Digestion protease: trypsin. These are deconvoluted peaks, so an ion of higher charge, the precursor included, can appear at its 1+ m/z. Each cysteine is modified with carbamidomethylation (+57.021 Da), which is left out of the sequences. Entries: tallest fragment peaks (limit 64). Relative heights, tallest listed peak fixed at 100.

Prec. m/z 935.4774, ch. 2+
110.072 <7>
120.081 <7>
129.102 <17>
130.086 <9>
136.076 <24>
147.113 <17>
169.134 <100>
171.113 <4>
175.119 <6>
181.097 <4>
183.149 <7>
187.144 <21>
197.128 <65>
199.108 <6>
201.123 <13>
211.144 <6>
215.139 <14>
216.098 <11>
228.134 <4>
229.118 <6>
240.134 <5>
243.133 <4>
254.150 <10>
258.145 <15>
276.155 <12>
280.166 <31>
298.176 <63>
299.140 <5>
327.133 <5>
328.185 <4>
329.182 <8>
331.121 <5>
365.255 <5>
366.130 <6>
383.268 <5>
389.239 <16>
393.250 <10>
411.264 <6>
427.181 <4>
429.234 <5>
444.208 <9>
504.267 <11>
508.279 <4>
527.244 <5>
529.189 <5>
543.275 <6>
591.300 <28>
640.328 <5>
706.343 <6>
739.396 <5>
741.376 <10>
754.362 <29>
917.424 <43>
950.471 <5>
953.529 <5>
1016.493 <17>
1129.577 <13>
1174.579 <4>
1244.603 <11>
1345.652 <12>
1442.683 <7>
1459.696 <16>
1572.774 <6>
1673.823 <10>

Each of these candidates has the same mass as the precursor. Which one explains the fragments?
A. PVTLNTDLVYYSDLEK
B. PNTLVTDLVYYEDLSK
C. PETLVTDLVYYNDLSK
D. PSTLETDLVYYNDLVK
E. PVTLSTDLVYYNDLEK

The answer is A, PVTLNTDLVYYSDLEK. b and y ions with a match: 19 for A, 10 for B, 1 for C, 1 for D and 10 for E.

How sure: high, 99%
Annotation:
- y1-H2O, 129.10
- y1-NH3, 130.09
- imm. Y, 136.08
- y1, 147.11
- a2, 169.13
- internal TL-CO, 187.14
- b2, 197.13
- internal VT, 201.12
- internal TL, 215.14
- internal NT, 216.10
- internal LN, 228.13
- internal DL, 229.12
- internal LE, 243.13
- y2-H2O, 258.15
- y2, 276.16
- b3-H2O, 280.17
- b3, 298.18
- internal YY-CO, 299.14
- internal YY, 327.13
- internal DLV, 328.19
- internal TLN, 329.18
- internal YSD, 366.13
- a4, 383.27
- y3, 389.24
- b4-H2O, 393.25
- b4, 411.26
- internal TDLV, 429.23
- internal LNTD, 444.21
- y4, 504.27
- b5-NH3, 508.28
- internal YYSD, 529.19
- y5, 591.30
- b7, 741.38
- y6, 754.36
- y7, 917.42
- b9, 953.53
- y8, 1016.49
- y9, 1129.58
- y10, 1244.60
- y11, 1345.65
- y12, 1459.70
- y13, 1572.77
- y14, 1673.82